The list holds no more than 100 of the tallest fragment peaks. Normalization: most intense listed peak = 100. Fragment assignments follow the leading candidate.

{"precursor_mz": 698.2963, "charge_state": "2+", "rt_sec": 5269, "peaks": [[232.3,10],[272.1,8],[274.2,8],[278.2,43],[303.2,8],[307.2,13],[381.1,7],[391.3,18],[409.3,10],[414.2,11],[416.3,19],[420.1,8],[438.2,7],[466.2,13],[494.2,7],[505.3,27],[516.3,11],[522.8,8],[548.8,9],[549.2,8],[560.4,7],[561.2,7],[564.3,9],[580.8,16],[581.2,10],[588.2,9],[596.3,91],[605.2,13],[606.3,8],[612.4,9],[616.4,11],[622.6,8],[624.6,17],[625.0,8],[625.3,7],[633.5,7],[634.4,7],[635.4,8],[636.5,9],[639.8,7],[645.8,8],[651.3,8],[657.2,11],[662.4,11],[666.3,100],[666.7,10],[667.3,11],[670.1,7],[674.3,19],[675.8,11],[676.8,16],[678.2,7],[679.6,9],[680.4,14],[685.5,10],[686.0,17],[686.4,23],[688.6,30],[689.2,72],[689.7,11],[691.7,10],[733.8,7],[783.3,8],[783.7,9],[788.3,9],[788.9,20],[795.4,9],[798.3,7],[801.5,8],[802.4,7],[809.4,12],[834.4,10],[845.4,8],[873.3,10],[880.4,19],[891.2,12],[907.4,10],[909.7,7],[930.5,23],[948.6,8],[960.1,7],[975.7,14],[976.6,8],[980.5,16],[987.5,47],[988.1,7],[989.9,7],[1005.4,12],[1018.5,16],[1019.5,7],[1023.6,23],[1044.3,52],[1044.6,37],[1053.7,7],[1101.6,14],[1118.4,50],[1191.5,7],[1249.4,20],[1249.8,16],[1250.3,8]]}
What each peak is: 278.2: y2, 391.3: y3, 505.3: y4, 783.3: y6, 930.5: y7, 987.5: y8, 1044.3: y9, 522.8: y9 2+, 1191.5: y10, 596.3: y10 2+, 625.0: y11 2+, 409.3: b4, 466.2: b5, 1005.4: b9, 1118.4: b10, 873.3: b8-H2O, 381.1: a4, 438.2: a5, 689.2: parent-H2O 2+
Peptide call: FGFGGM(+15.99)M(+15.99)MNIMK
Match confidence: 75%
Not ruled out: FGFGGM(+15.99)MM(+15.99)NIMK, probability 20%
The site of the modification is ambiguous.
Protein match: Mitochondrial carrier protein (AB1Y20_003624, A0AB34J5C6)
Protein positions: 87-98

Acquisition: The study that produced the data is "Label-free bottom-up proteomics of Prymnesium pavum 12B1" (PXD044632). Taxon: Prymnesium parvum. Sample details: strain: 12B1; material: lyophilized cell pellet; extract: tryptic peptides (urea/SDS lysate). For digestion, trypsin was used. Spectra from Orbitrap Fusion, fragmentation method CID. Fragment m/z values are accurate only to about 0.5.